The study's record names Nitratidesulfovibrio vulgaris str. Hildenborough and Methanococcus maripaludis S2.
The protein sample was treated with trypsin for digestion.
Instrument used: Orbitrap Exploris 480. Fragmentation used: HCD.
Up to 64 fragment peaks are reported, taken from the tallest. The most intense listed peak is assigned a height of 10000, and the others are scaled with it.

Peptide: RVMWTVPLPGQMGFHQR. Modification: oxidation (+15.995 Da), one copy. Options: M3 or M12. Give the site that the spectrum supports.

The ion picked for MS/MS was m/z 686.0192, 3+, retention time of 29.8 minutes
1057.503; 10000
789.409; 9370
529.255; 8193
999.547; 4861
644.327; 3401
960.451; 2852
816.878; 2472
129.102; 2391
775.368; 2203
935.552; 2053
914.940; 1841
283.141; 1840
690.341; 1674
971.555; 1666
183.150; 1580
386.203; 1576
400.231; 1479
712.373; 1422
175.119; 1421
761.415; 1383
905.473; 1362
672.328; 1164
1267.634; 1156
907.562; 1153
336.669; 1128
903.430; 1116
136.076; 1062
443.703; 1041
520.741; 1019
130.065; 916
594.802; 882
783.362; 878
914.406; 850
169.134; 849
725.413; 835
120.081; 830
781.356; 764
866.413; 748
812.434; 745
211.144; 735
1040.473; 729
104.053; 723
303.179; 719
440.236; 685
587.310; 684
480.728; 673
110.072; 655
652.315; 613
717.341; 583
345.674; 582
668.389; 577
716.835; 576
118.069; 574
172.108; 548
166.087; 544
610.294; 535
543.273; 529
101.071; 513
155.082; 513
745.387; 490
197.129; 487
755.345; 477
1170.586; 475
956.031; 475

Ion evidence (y9(2+) at 529.255, b6 at 789.409 and y9 at 1057.503) fits M3, not M12. The peptide is RVM[+15.9949]WTVPLPGQMGFHQR, with the modification on M3.

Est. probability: 0.99
Assignments:
Imm-Q 101.071
Imm-M 104.053
Imm-H 110.072
Imm-F 120.081
PG internal 155.082
VP-CO internal 169.134
y1 175.119
PL-CO internal 183.150
VP internal 197.129
PL internal 211.144
PGQ internal 283.141
y2 303.179
b5-H2O(2+) 336.669
b5(2+) 345.674
b6-H2O(2+) 386.203
y3 440.236
y7-NH3(2+) 443.703
y8(2+) 480.728
y9-NH3(2+) 520.741
y9(2+) 529.255
y4 587.310
y5 644.327
b5-H2O 672.328
b5 690.341
b6-CH4SO 725.413
a6 761.415
y6 775.368
b6 789.409
y7 903.430
b8-CH4SO 935.552
y8 960.451
a8 971.555
b8 999.547
y9-NH3 1040.473
y9 1057.503
y10 1170.586
y11 1267.634